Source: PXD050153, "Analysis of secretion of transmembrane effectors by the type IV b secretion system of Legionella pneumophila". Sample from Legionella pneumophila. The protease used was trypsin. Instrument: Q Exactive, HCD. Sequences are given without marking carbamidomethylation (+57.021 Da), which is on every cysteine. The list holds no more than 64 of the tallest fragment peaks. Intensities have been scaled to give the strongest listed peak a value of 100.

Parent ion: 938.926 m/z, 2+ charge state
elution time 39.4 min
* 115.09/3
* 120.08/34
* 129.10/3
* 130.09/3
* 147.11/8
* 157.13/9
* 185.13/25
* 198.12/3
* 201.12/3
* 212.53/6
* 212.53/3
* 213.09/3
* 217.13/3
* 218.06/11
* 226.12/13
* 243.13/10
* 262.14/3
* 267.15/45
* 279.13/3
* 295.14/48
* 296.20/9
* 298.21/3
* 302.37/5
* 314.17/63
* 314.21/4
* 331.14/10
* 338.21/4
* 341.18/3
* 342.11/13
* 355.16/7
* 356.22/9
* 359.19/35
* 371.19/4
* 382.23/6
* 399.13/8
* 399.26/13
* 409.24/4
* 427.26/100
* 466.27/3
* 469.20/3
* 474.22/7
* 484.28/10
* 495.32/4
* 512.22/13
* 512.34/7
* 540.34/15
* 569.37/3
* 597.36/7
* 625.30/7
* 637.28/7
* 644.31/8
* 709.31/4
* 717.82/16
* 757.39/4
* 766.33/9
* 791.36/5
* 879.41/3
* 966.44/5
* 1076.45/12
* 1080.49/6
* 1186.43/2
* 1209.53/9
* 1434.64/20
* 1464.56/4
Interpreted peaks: 147.11 -> y1, 262.14 -> y2, 359.19 -> y3, 474.22 -> y4, 637.28 -> y5, 766.33 -> y6, 879.41 -> y7, 966.44 -> y8, 1080.49 -> y9, 1209.53 -> y10, 295.14 -> b2, 129.10 -> y1-H2O, 130.09 -> y1-NH3, 341.18 -> y3-H2O, 709.31 -> y12-H2O^2+, 267.15 -> a2, 120.08 -> immonium F
Putative peptide: FFFPEENSIEYDPDK
Match probability: 0.90
Modified residues: none | Chemical formula: C88H117N17O29 | Matched intensity: 32% | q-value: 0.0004 | Species: Legionella pneumophila